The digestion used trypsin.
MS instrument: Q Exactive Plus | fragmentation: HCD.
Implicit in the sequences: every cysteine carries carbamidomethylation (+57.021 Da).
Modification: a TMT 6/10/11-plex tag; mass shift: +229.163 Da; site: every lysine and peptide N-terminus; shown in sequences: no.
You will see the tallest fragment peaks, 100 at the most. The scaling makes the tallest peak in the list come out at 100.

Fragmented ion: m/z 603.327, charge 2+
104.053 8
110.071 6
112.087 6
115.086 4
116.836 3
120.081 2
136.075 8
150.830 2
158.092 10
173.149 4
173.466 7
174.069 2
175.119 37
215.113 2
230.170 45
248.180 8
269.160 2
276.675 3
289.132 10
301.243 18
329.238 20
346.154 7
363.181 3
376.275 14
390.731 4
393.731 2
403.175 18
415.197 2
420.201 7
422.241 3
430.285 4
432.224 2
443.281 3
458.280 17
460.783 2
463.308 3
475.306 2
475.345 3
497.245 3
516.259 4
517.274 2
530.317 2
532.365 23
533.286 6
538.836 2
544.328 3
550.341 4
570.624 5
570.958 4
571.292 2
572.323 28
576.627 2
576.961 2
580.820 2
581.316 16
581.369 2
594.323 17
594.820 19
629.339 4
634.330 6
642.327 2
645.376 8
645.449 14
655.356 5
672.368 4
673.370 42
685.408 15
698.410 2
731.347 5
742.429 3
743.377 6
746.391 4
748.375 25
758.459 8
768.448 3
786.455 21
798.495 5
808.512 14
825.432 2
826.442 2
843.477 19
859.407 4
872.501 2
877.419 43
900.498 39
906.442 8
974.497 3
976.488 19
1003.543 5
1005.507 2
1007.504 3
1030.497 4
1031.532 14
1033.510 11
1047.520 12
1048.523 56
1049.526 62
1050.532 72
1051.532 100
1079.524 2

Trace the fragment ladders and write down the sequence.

Charge 2+ and m/z 603.327 put the neutral mass of the precursor at 1204.639 Da.

y ions in order from the C-terminus, measured from water plus a proton (19.018):
y1 175.119: +156.101 = R
y3 363.181: +188.062 = possibly G + M, or S + T (order not shown)
y4 420.201: +57.020 = G
y5 533.286: +113.085 = L/I
y6 634.330: +101.044 = T
y7 748.375: +114.045 = N
y8 877.419: +129.044 = E
From: last y ion; to: whole peptide (MH+); difference: 328.23 = V with the terminal +229.16

b series (read from the N-terminus; start 1.007, a proton):
b1 329.238: +328.231 = V with the terminal +229.16
b2 458.280: +129.042 = E
b3 572.323: +114.043 = N
b4 673.370: +101.047 = T
b5 786.455: +113.085 = L/I
b6 843.477: +57.022 = G
b7 900.498: +57.021 = G
b8 1031.532: +131.034 = M
Last b -> MH+ - H2O (whole peptide): 156.10 = R

Matched peptide: VENTIGGMR. Calculated mass: 1204.644 Da. The masses do not tell L from I, so that choice is not read from the ladders.

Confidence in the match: 99%
Fragment matches:
| m/z | ion |
|---|---|
| 104.053 | imm. M |
| 112.087 | imm. R-NH3 |
| 158.092 | y1-NH3 |
| 175.119 | y1 |
| 230.170 | intact tag |
| 289.132 | y2-NH3 |
| 301.243 | a1 |
| 329.238 | b1 |
| 346.154 | y3-NH3 |
| 363.181 | y3 |
| 403.175 | y4-NH3 |
| 420.201 | y4 |
| 430.285 | a2 |
| 458.280 | b2 |
| 516.259 | y5-NH3 |
| 533.286 | y5 |
| 544.328 | a3 |
| 572.323 | b3 |
| 594.323 | prec-H2O^2 |
| 594.820 | prec-NH3^2 |
| 634.330 | y6 |
| 645.376 | a4 |
| 655.356 | b4-H2O |
| 673.370 | b4 |
| 731.347 | y7-NH3 |
| 748.375 | y7 |
| 758.459 | a5 |
| 768.448 | b5-H2O |
| 786.455 | b5 |
| 826.442 | b6-NH3 |
| 843.477 | b6 |
| 859.407 | y8-H2O |
| 872.501 | a7 |
| 877.419 | y8 |
| 900.498 | b7 |
| 1003.543 | a8 |
| 1031.532 | b8 |